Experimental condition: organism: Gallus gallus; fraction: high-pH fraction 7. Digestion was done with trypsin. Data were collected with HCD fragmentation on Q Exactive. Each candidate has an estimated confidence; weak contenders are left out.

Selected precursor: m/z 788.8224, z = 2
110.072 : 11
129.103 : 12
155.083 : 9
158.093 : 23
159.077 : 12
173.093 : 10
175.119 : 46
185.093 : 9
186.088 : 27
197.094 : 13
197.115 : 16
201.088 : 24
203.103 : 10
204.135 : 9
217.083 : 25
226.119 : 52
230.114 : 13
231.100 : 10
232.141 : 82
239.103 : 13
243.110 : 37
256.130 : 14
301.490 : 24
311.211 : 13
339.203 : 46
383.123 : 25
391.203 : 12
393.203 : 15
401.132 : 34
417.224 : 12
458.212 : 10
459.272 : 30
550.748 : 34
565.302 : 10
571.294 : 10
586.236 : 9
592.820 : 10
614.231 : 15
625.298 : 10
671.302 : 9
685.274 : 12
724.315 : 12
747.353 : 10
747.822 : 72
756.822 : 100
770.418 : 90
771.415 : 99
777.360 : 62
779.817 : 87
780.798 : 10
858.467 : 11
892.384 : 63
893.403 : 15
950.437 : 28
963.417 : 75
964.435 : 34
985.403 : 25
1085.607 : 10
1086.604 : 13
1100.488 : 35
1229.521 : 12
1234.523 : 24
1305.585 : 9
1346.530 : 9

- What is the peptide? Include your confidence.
  EAM[Oxidation]EHAN[Deamidated]GMELDGR, probability 0.99

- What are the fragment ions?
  {"110.07": "Imm-H", "158.09": "y1-17", "173.09": "a2", "175.12": "y1", "201.09": "b2", "232.14": "y2", "550.75": "y10^2", "571.29": "y5-18", "614.23": "b5", "685.27": "b6", "724.32": "y13^2", "756.82": "precursor-64^2", "777.36": "y7", "779.82": "precursor-18^2", "892.38": "y8", "963.42": "y9", "1100.49": "y10", "1229.52": "y11"}

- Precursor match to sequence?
  Referenced to the computed m/z of 788.8220, the error is +0.6 ppm.

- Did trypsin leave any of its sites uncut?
  There are none.

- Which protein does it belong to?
  Transformer-2 protein homolog alpha (RCJMB04_4g4, Q5ZLY6, Gallus gallus), residues 177 to 190 (other genes whose proteins hold it: 1).

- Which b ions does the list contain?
  b2, b5 and b6.